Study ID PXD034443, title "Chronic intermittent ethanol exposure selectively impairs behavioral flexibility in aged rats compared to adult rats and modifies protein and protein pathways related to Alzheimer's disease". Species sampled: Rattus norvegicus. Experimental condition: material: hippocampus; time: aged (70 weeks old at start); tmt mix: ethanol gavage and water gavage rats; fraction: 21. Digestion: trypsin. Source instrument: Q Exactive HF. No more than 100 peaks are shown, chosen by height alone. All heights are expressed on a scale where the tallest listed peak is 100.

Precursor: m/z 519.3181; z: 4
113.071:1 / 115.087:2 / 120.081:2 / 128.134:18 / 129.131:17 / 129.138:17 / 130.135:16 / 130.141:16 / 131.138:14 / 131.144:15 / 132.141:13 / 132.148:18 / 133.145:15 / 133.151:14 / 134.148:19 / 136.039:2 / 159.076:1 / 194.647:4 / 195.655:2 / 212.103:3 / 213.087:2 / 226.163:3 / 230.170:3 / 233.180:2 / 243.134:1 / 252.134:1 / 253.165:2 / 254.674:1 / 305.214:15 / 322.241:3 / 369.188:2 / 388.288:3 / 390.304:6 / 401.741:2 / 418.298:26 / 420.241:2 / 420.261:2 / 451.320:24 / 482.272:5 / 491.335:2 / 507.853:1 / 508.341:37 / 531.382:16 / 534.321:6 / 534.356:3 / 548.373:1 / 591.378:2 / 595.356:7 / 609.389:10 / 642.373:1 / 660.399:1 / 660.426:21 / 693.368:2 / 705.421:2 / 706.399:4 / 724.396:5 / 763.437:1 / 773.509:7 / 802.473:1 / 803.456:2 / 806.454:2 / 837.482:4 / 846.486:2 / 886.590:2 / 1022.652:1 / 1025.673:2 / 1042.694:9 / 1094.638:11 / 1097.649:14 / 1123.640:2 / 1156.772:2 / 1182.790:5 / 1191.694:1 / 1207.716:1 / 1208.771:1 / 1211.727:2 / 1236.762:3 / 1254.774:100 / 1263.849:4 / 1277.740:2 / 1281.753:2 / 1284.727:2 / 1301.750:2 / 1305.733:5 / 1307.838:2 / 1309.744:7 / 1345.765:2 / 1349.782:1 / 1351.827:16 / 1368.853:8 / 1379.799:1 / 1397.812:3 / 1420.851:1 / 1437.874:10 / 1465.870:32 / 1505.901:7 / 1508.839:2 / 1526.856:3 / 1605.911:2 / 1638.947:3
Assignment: (tmtpro)-ILELLRPDPNTGK(tmtpro) (99%)
Precursor mass error: -0.5 ppm; Share of listed intensity explained: 79%; Backbone bonds with an ion: 11 of 12; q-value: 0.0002; Protein: Splicing factor 3B subunit 3 (Sf3b3, E9PT66); Position in protein: 37-49
Peak annotations:
m/z 128.134: reporter ion
m/z 129.131: reporter ion
m/z 129.138: reporter ion
m/z 130.135: reporter ion
m/z 130.141: reporter ion
m/z 131.138: reporter ion
m/z 131.144: reporter ion
m/z 132.141: reporter ion
m/z 132.148: reporter ion
m/z 133.145: reporter ion
m/z 133.151: reporter ion
m/z 134.148: reporter ion
m/z 159.076: int TG
m/z 212.103: int PN
m/z 213.087: int PD
m/z 226.163: y1 2+
m/z 243.134: int LE
m/z 254.674: y2 2+
m/z 305.214: intact tag
m/z 369.188: int RPD
m/z 390.304: a1
m/z 401.741: y5-H2O 2+
m/z 418.298: b1
m/z 451.320: y1
m/z 482.272: int LRPD
m/z 508.341: y2
m/z 531.382: b2
m/z 591.378: y3-H2O
m/z 609.389: y3
m/z 642.373: y9-H2O 2+
m/z 660.426: b3
m/z 705.421: y4-H2O
m/z 706.399: y4-NH3
m/z 763.437: y11-H2O 2+
m/z 773.509: b4
m/z 802.473: y5-H2O
m/z 803.456: y5-NH3
m/z 886.590: b5
m/z 1025.673: b6-NH3
m/z 1042.694: b6
m/z 1236.762: b8-H2O
m/z 1254.774: b8
m/z 1284.727: y9-NH3
m/z 1301.750: y9
m/z 1351.827: b9
m/z 1397.812: y10-NH3
m/z 1437.874: a10
m/z 1465.870: b10
m/z 1526.856: y11-NH3
m/z 1638.947: y12-H2O